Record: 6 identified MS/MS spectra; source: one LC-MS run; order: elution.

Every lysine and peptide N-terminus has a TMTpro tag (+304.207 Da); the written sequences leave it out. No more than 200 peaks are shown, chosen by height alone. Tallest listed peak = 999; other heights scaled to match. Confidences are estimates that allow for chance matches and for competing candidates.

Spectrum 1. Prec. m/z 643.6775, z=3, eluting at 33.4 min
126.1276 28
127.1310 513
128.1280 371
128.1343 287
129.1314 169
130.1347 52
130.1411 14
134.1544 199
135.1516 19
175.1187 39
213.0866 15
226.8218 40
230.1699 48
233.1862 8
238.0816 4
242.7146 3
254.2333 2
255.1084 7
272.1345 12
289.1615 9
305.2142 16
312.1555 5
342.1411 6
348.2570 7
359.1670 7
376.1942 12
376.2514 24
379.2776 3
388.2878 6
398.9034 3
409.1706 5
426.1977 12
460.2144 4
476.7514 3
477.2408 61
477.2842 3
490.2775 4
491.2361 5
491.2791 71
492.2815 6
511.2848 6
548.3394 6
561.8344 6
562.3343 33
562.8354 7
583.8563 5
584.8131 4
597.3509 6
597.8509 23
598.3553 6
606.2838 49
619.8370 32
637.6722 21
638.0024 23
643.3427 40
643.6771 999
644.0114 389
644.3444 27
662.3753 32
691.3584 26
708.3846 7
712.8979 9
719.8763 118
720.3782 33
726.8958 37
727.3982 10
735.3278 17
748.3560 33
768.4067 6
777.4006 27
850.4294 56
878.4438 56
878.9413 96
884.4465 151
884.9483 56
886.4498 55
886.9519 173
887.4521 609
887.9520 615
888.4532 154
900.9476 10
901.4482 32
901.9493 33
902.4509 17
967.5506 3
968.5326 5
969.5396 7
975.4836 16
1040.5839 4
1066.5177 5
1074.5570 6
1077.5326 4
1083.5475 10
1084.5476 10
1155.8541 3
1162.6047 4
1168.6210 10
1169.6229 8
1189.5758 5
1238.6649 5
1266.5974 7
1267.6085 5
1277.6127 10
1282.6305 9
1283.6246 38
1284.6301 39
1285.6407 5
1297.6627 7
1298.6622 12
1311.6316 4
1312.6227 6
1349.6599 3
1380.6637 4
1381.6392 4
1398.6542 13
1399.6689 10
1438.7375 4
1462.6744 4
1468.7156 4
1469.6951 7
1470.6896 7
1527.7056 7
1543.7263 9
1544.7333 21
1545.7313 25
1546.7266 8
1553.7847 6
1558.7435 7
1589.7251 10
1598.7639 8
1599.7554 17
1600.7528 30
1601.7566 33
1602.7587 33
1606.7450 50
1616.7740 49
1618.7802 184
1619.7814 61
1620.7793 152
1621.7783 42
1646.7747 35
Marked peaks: 175.1187 = y1 +R, 289.1615 = y2 +N, 376.1942 = y3 +S, 477.2408 = y4 +T, 606.2838 = y5 +E, 735.3278 = y6 +E, 1238.6649 = y8 +KA, 619.8370 = y8^2, 1438.7375 = y10 +AE, 719.8763 = y10^2, 1553.7847 = y11 +D, 376.2514 = b1 +A, 491.2791 = b2 +D, 691.3584 = b4 +AE, 562.3343 = b5^2 +K, 597.8509 = b6^2 +A, 662.3753 = b7^2 +E, 726.8958 = b8^2 +E, 272.1345 = y2-NH3, 359.1670 = y3-NH3, 460.2144 = y4-NH3, 768.4067 = b9-H2O^2, 348.2570 = a1, 637.6722 = prec-H2O^3, 643.6771 = prec^3, 305.2142 = whole tag, 126.1276 = reporter, 127.1310 = reporter, 128.1280 = reporter, 128.1343 = reporter, 129.1314 = reporter, 130.1347 = reporter, 130.1411 = reporter, 134.1544 = reporter, 135.1516 = reporter, 492.2815 = b2+i, 562.8354 = b5^2+i, 598.3553 = b6^2+i, 638.0024 = prec-H2O^3+i, 644.0114 = prec^3+i, 644.3444 = prec^3+2i, 720.3782 = y10^2+i, 727.3982 = b8^2+i
Peptide call: ADAEKAEETSNR
Reliability: confident, 99%

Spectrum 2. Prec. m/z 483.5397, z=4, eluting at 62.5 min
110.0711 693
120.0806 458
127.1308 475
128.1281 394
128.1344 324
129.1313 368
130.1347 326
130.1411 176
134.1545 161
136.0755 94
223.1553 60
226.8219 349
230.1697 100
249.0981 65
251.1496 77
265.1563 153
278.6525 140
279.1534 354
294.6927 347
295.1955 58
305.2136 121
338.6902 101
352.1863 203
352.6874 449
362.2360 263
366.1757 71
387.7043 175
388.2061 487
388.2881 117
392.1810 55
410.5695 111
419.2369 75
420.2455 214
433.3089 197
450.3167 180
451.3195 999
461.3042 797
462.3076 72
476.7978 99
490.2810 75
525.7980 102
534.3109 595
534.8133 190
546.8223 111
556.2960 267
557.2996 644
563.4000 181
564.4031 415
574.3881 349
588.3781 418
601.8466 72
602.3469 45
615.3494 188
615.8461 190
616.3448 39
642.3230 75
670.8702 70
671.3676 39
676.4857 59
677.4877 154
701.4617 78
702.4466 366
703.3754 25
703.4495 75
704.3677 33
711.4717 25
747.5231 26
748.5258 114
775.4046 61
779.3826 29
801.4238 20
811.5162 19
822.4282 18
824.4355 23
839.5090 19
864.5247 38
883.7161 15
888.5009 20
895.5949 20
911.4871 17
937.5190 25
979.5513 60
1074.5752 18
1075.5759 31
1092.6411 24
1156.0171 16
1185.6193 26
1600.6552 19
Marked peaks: 451.3195 = y1 +K, 588.3781 = y2 +H, 294.6927 = y2^2, 701.4617 = y3 +L, 864.5247 = y4 +Y, 979.5513 = y5 +D, 490.2810 = y5^2, 1092.6411 = y6 +L, 546.8223 = y6^2, 615.3494 = y7^2 +H, 410.5695 = y7^3, 362.2360 = b1 +G, 461.3042 = b2 +V, 574.3881 = b3 +I, 702.4466 = b4 +Q, 839.5090 = b5 +H, 476.7978 = b6^2 +L, 534.3109 = b7^2 +D, 615.8461 = b8^2 +Y, 670.8702 = y8-NH3^2, 525.7980 = b7-NH3^2, 433.3089 = a2, 223.1553 = int. HL-CO, 251.1496 = int. HL, 366.1757 = int. HLD, 392.1810 = int. LDY, 110.0711 = immonium H, 136.0755 = immonium Y, 305.2136 = whole tag, 127.1308 = reporter, 128.1281 = reporter, 128.1344 = reporter, 129.1313 = reporter, 130.1347 = reporter, 130.1411 = reporter, 134.1545 = reporter, 295.1955 = y2^2+i, 462.3076 = b2+i, 534.8133 = b7^2+i, 616.3448 = b8^2+i, 671.3676 = y8-NH3^2+i, 703.4495 = b4+i
Peptide call: GVIQHLDYLHK
Reliability: confident, 99%

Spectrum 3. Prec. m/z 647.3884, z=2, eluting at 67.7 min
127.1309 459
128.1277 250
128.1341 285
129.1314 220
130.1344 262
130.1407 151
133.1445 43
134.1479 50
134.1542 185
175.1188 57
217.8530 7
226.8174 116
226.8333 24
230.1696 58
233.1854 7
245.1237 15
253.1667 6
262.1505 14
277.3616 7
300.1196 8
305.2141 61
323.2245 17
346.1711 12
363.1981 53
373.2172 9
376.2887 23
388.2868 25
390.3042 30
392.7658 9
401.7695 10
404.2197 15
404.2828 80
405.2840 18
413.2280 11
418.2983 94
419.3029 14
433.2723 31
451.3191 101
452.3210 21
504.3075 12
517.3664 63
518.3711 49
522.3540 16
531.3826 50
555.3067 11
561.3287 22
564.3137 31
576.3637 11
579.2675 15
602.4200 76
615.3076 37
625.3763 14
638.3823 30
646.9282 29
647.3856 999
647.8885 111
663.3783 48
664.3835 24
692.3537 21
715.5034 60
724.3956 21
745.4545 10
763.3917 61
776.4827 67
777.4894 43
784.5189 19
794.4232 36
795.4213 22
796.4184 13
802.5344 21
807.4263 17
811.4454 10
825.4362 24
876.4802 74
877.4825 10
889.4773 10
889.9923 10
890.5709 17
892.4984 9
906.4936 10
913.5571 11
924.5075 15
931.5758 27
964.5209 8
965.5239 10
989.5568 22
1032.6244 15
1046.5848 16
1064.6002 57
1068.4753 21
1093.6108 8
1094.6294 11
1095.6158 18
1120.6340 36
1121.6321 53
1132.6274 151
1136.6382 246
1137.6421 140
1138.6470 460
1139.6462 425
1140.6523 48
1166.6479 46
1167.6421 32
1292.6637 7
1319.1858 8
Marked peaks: 175.1188 = y1 +R, 262.1505 = y2 +S, 363.1981 = y3 +T, 579.2675 = y5 +SE, 692.3537 = y6 +L, 763.3917 = y7 +A, 876.4802 = y8 +L, 418.2983 = b1 +L, 531.3826 = b2 +L, 602.4200 = b3 +A, 715.5034 = b4 +L, 802.5344 = b5 +S, 931.5758 = b6 +E, 1032.6244 = b7 +T, 245.1237 = y2-NH3, 346.1711 = y3-NH3, 784.5189 = b5-H2O, 390.3042 = a1, 638.3823 = prec-H2O^2, 647.3856 = prec^2, 305.2141 = whole tag, 127.1309 = reporter, 128.1277 = reporter, 128.1341 = reporter, 129.1314 = reporter, 130.1344 = reporter, 130.1407 = reporter, 133.1445 = reporter, 134.1479 = reporter, 134.1542 = reporter, 419.3029 = b1+i, 647.8885 = prec^2+i, 877.4825 = y8+i
Peptide call: LLALSETSR
Reliability: confident, 99%
Further peaks fit a co-eluting peptide: QMVMIGYSDSAK, charge 3, m/z 646.68; its peaks: 451.3191 = y1, 522.3540 = y2, 564.3137 = b2, 663.3783 = b3, 794.4232 = b4, 811.4454 = y5, 964.5209 = b6

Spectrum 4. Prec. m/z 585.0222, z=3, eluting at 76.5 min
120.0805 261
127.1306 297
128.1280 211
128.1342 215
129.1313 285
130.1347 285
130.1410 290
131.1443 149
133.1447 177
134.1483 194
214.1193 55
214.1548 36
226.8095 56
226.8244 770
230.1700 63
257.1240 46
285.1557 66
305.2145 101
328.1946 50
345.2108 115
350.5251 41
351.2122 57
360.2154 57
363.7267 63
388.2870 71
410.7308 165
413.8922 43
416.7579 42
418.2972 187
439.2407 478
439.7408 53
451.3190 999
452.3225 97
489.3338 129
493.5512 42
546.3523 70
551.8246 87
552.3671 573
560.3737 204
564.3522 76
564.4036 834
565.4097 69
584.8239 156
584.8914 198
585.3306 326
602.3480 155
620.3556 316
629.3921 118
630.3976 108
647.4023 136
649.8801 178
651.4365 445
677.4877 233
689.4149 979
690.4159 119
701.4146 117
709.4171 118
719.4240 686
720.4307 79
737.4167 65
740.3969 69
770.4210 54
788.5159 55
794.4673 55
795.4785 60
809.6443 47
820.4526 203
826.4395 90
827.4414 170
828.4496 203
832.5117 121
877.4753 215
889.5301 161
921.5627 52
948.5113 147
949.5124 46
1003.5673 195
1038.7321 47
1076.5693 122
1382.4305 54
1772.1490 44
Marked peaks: 451.3190 = y1 +K, 564.4036 = y2 +I, 677.4877 = y3 +I, 418.2972 = b1 +I, 489.3338 = b2 +A, 560.3737 = b3 +A, 689.4149 = b4 +E, 820.4526 = b5 +M, 877.4753 = b6 +G, 948.5113 = b7 +A, 1076.5693 = b8 +Q, 788.5159 = y4-NH3, 257.1240 = int. GAQ, 305.2145 = whole tag, 127.1306 = reporter, 128.1280 = reporter, 128.1342 = reporter, 129.1313 = reporter, 130.1347 = reporter, 130.1410 = reporter, 131.1443 = reporter, 133.1447 = reporter, 134.1483 = reporter, 452.3225 = y1+i, 565.4097 = y2+i, 690.4159 = b4+i, 949.5124 = b7+i
Peptide call: IAAEMGAQIIK
Reliability: confident, 99%
Further peaks fit a co-eluting peptide: DLSVIGNVVTK, charge 3, m/z 585.03; its peaks: 552.3671 = y2, 620.3556 = b3, 651.4365 = y3, 719.4240 = b4, 832.5117 = b5, 889.5301 = b6, 921.5627 = y6, 1003.5673 = b7

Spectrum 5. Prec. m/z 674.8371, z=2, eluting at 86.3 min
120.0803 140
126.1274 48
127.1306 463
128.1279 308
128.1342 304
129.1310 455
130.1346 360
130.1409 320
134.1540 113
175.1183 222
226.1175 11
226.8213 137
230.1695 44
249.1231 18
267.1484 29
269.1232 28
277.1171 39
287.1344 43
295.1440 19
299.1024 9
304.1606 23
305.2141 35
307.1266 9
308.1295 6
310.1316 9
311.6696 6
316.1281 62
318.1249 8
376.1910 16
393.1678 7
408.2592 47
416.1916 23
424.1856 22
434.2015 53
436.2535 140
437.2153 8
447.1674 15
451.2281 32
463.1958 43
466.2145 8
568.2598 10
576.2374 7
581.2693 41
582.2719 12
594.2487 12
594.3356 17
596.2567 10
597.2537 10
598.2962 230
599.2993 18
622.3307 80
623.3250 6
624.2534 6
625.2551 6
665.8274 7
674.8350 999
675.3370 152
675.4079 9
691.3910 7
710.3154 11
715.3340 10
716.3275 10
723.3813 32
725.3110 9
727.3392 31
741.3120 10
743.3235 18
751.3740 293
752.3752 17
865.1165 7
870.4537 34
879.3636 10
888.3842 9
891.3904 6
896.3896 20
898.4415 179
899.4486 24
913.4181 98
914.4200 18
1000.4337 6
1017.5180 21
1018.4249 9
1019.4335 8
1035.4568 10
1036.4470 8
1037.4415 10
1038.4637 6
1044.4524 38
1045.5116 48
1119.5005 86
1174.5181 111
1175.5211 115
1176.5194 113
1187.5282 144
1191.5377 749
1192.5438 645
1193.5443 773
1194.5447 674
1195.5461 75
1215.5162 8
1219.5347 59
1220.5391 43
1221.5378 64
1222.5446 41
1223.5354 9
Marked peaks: 175.1183 = y1 +R, 304.1606 = y2 +E, 451.2281 = y3 +F, 598.2962 = y4 +F, 727.3392 = y5 +E, 913.4181 = y6 +W, 436.2535 = b1 +M, 622.3307 = b2 +W, 751.3740 = b3 +E, 898.4415 = b4 +F, 1045.5116 = b5 +F, 287.1344 = y2-NH3, 434.2015 = y3-NH3, 581.2693 = y4-NH3, 710.3154 = y5-NH3, 896.3896 = y6-NH3, 408.2592 = a1, 594.3356 = a2, 723.3813 = a3, 1017.5180 = a5, 665.8274 = prec-H2O^2, 674.8350 = prec^2, 424.1856 = int. EFF, 463.1958 = int. WEF, 120.0803 = immonium F, 305.2141 = whole tag, 126.1274 = reporter, 127.1306 = reporter, 128.1279 = reporter, 128.1342 = reporter, 129.1310 = reporter, 130.1346 = reporter, 130.1409 = reporter, 134.1540 = reporter, 582.2719 = y4-NH3+i, 599.2993 = y4+i, 675.3370 = prec^2+i, 752.3752 = b3+i, 899.4486 = b4+i, 914.4200 = y6+i
Peptide call: MWEFFER
Reliability: confident, 99%

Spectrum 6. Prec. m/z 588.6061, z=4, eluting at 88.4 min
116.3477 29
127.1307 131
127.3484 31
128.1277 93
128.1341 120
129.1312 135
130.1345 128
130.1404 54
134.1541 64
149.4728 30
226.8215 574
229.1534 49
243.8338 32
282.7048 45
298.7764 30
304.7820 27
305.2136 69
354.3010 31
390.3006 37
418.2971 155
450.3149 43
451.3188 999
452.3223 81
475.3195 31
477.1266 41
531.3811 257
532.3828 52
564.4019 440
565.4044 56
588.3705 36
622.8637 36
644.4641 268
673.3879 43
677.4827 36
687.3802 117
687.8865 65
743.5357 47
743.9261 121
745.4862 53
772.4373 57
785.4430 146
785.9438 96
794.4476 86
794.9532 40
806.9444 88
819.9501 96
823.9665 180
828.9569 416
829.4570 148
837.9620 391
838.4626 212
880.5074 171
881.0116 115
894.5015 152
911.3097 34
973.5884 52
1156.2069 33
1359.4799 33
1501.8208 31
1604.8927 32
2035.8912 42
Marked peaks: 451.3188 = y1 +K, 564.4019 = y2 +L, 282.7048 = y2^2, 677.4827 = y3 +L, 418.2971 = b1 +I, 531.3811 = b2 +L, 644.4641 = b3 +L, 743.5357 = b4 +V, 973.5884 = b6 +DD, 622.8637 = b8^2 +DR, 687.3802 = b9^2 +E, 743.9261 = b10^2 +L, 794.4476 = b11^2 +T, 837.9620 = b12^2 +S, 894.5015 = b13^2 +L, 785.4430 = b11-H2O^2, 828.9569 = b12-H2O^2, 390.3006 = a1, 305.2136 = whole tag, 127.1307 = reporter, 128.1277 = reporter, 128.1341 = reporter, 129.1312 = reporter, 130.1345 = reporter, 130.1404 = reporter, 134.1541 = reporter, 452.3223 = y1+i, 532.3828 = b2+i, 565.4044 = y2+i, 687.8865 = b9^2+i, 785.9438 = b11-H2O^2+i, 794.9532 = b11^2+i, 829.4570 = b12-H2O^2+i, 838.4626 = b12^2+i
Peptide call: ILLVDDDRELTSLLK
Reliability: confident, 99%

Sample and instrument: Digest: trypsin. Measured on Orbitrap Fusion Lumos.